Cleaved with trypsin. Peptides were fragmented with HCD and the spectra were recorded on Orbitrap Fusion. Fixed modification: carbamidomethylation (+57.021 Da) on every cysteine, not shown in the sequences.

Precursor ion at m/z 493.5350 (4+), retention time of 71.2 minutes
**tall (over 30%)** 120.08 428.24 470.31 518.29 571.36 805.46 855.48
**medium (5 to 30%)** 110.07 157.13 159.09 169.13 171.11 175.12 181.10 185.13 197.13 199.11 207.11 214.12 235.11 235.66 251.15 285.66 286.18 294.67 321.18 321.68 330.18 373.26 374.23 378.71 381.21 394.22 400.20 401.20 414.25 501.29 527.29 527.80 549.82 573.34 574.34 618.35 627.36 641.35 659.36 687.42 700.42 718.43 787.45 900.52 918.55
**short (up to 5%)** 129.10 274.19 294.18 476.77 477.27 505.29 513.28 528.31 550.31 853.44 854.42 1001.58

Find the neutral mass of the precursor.
The value is 1970.111 Da, the product of (m/z − 1.00728) and 4.

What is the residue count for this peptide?
The peptide is 18 residues long.

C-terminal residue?
R = arginine.

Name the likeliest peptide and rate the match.
HLLHSAPVPTLSFTPVVR (99%)

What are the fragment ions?
110.07 -> immonium H, 120.08 -> immonium F, 169.13 -> internal PV-CO, 171.11 -> internal PT-CO, 175.12 -> y1, 181.10 -> internal PT-H2O, 197.13 -> internal PV, 199.11 -> internal PT, 207.11 -> internal SF-CO, 235.11 -> internal SF, 235.66 -> y4^2, 251.15 -> b2, 274.19 -> y2, 285.66 -> b5-H2O^2, 286.18 -> y5^2, 294.18 -> internal PVP, 294.67 -> b5^2, 321.18 -> b6-H2O^2, 330.18 -> b6^2, 373.26 -> y3, 378.71 -> b7^2, 394.22 -> y7-H2O^2, 428.24 -> b8^2, 470.31 -> y4, 476.77 -> b9^2, 501.29 -> b4, 518.29 -> b10-H2O^2, 527.29 -> b10^2, 549.82 -> y10-H2O^2, 550.31 -> y10-NH3^2, 571.36 -> y5, 574.34 -> y16^3, 618.35 -> b12-H2O^2, 627.36 -> b12^2, 641.35 -> b6-H2O, 659.36 -> b6, 700.42 -> y6-H2O, 718.43 -> y6, 787.45 -> y7-H2O, 805.46 -> y7, 855.48 -> b8, 900.52 -> y8-H2O, 918.55 -> y8, 1001.58 -> y9-H2O

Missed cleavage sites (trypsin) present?
The peptide contains none.

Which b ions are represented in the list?
b2, b4, b5, b6, b7, b8, b9, b10 and b12.